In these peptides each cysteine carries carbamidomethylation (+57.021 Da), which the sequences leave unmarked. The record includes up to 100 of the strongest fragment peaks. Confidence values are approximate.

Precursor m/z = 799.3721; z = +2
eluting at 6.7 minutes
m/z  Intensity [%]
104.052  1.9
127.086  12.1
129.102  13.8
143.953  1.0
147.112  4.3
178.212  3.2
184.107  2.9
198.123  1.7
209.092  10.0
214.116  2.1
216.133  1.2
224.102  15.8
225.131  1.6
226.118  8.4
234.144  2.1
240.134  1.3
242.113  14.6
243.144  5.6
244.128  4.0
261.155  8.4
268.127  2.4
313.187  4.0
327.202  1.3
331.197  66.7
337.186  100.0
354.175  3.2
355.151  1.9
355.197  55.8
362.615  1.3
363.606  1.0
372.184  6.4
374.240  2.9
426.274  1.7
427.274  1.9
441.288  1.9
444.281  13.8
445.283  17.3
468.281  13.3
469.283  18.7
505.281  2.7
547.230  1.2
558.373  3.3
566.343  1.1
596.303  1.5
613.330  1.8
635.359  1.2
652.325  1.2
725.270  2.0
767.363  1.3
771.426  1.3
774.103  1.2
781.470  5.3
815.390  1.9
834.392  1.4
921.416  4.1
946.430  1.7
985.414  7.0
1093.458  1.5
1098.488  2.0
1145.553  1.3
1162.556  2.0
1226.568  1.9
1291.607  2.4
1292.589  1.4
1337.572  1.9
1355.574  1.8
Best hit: NKEQLSDMM(+15.99)MINK - 0.60 or NKEQLSDMM(+15.99)MLNK - 0.35
Assignments (top candidate): [(104.052, "M immonium"), (129.102, "y1-H2O+"), (147.112, "y1+"), (225.131, "b2-H2O+"), (226.118, "b2-NH3+"), (243.144, "b2+"), (244.128, "y2-NH3+"), (261.155, "y2+"), (354.175, "b3-H2O+"), (372.184, "b3+"), (374.240, "y3+"), (505.281, "y4+"), (547.230, "b9++"), (596.303, "b5-NH3+"), (613.330, "b5+"), (652.325, "y5+"), (815.390, "b7+"), (921.416, "y8-CH4SO+"), (946.430, "b8+"), (985.414, "y8+"), (1093.458, "b9+"), (1098.488, "y9+"), (1162.556, "y10-CH4SO+"), (1226.568, "y10+"), (1291.607, "y11-CH4SO+"), (1337.572, "b11+"), (1355.574, "y11+")]

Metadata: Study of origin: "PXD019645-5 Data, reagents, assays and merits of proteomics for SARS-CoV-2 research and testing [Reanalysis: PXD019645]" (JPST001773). Proteolysis: trypsin. Instrument | Orbitrap Fusion Lumos.